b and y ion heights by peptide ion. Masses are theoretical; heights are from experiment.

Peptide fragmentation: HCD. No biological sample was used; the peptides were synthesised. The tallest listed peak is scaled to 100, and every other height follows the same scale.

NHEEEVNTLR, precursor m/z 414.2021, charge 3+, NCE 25
- 639.237 100 "b5+"
- 503.294 91 "y4+"
- 389.251 31 "y3+"
- 510.194 25 "b4+"
- 252.109 13 "b2+"
- 288.203 12 "y2+"
- 738.305 11 "b6+"
- 175.119 9 "y1+"
- 381.152 9 "b3+"
- 602.362 7 "y5+"
- 320.122 4 "b5++"
- 252.150 3 "y4++"
- 301.685 2 "y5++"
- 852.348 2 "b7+"
- 195.129 1 "y3++"

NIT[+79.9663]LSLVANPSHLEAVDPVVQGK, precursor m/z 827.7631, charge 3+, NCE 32
- 627.382 100 "y6+"
- 980.529 58 "y19++"
- 880.471 48 "y17++"
- 830.936 45 "y16++"
- 795.418 42 "y15++"
- 228.134 41 "b2+"
- 738.396 41 "y14++"
- 332.193 35 "y3+"
- 937.013 35 "y18++"
- 409.148 32 "b3+"
- 1041.557 31 "y10+"
- 204.134 28 "y2+"
- 431.261 24 "y4+"
- 742.409 23 "y7+"
- 912.515 23 "y9+"
- 1475.785 22 "y14+"
- 1154.642 21 "y11+"
- 147.113 18 "y1+"
- 646.354 18 "y12++"
- 1037.071 16 "y20++"
- 841.478 13 "y8+"
- 609.264 7 "b5+"

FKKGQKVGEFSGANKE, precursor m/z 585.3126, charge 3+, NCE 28
- 739.884 100 "y14++"
- 276.171 33 "b2+"
- 675.836 33 "y13++"
- 408.758 27 "b7++"
- 501.790 20 "b9++"
- 575.324 20 "b10++"
- 605.289 20 "y6+"
- 682.870 20 "b13++"
- 148.060 13 "y1+"
- 803.939 13 "b15++"
- 938.421 13 "y9+"
- 359.224 7 "b6++"
- 518.257 7 "y5+"
- 618.840 7 "b11++"
- 752.357 7 "y7+"

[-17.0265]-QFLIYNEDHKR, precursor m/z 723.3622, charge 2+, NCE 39
- 440.273 100 "y3+"
- 961.449 99 "y7+"
- 798.385 55 "y6+"
- 175.119 43 "y1+"
- 372.192 37 "b3+"
- 555.300 22 "y4+"
- 1074.533 21 "y8+"
- 684.342 20 "y5+"
- 303.214 15 "y2+"
- 481.228 10 "y7++"
- 485.276 6 "b4+"
- 259.108 5 "b2+"
- 399.696 5 "y6++"
- 342.675 2 "y5++"
- 537.770 2 "y8++"
- 1187.617 2 "y9+"

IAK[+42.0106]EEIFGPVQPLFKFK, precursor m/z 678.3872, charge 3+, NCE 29
- 779.481 100 "y6+"
- 925.017 36 "y15++"
- 355.234 33 "b3+"
- 839.964 32 "y14++"
- 960.535 30 "y16++"
- 1160.683 29 "y10+"
- 930.493 27 "b8+"
- 613.319 26 "b5+"
- 654.379 26 "y11++"
- 580.845 25 "y10++"
- 726.403 22 "b6+"
- 185.128 20 "b2+"
- 552.334 19 "y9++"
- 907.540 18 "y7+"
- 1103.661 17 "y9+"
- 1307.751 17 "y11+"
- 775.443 16 "y13++"
- 294.181 13 "y2+"
- 390.244 13 "y6++"
- 422.276 10 "y3+"
- 569.345 10 "y4+"
- 710.921 10 "y12++"
- 873.472 9 "b7+"
- 484.277 8 "b4+"
- 1006.608 8 "y8+"
- 147.113 6 "y1+"
- 465.750 4 "b8++"
- 682.429 4 "y5+"
- 1126.614 4 "b10+"
- 437.239 1 "b7++"
- 1420.835 1 "y12+"

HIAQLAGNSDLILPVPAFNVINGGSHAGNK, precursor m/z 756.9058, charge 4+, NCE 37
- 741.876 100 "y15++"
- 1007.490 91 "b10+"
- 841.391 60 "y9+"
- 954.475 59 "y10+"
- 1120.575 57 "b11+"
- 634.367 51 "b6+"
- 563.330 43 "b5+"
- 450.246 33 "b4+"
- 727.348 31 "y8+"
- 1482.745 27 "y15+"
- 251.150 26 "b2+"
- 1167.587 20 "y12+"
- 1233.659 19 "b12+"
- 389.214 17 "y4+"
- 691.389 16 "b7+"
- 446.735 15 "b9++"
- 1053.544 15 "y11+"
- 526.273 14 "y5+"
- 805.432 14 "b8+"
- 147.113 12 "y1+"
- 318.177 12 "y3+"
- 1314.655 12 "y13+"
- 670.327 10 "y7+"
- 317.687 9 "b6++"
- 322.187 9 "b3+"
- 657.831 9 "y13++"
- 403.219 8 "b8++"
- 693.350 8 "y14++"
- 839.937 8 "y17++"
- 896.479 8 "y18++"
- 261.156 7 "y2+"
- 1385.692 7 "y14+"
- 617.333 6 "b12++"
- 504.249 5 "b10++"
- 613.305 5 "y6+"
- 527.275 4 "y11++"
- 892.464 4 "b9+"
- 1346.743 4 "b13+"

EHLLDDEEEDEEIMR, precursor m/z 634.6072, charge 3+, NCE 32
- 792.356 100 "y6+"
- 548.286 68 "y4+"
- 677.329 63 "y5+"
- 921.398 58 "y7+"
- 306.159 56 "y2+"
- 419.243 56 "y3+"
- 852.373 52 "b7+"
- 380.193 48 "b3+"
- 723.331 42 "b6+"
- 175.119 38 "y1+"
- 981.416 35 "b8+"
- 267.109 32 "b2+"
- 608.304 20 "b5+"
- 493.277 19 "b4+"
- 1050.441 14 "y8+"
- 1110.459 8 "b9+"
- 1225.485 7 "b10+"
- 1483.571 4 "b12+"
- 1354.528 3 "b11+"
- 396.681 2 "y6++"
- 613.246 2 "b10++"
- 426.690 1 "b7++"
- 491.212 1 "b8++"
- 555.733 1 "b9++"

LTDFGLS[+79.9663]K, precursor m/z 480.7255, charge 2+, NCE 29
- 746.312 100 "y6+"
- 215.139 97 "b2+"
- 847.360 81 "y7+"
- 631.285 36 "y5+"
- 147.113 33 "y1+"
- 330.166 18 "b3+"
- 484.217 18 "y4+"
- 314.111 16 "y2+"

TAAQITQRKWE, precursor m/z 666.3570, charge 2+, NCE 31
- 580.315 100 "y9++"
- 847.442 77 "y6+"
- 592.830 55 "b10++"
- 960.526 53 "y7+"
- 372.188 45 "b4+"
- 173.092 39 "b2+"
- 998.574 38 "b9+"
- 544.796 26 "y8++"
- 244.129 25 "b3+"
- 1088.585 25 "y8+"
- 1159.622 21 "y9+"
- 615.833 17 "y10++"
- 870.479 12 "b8+"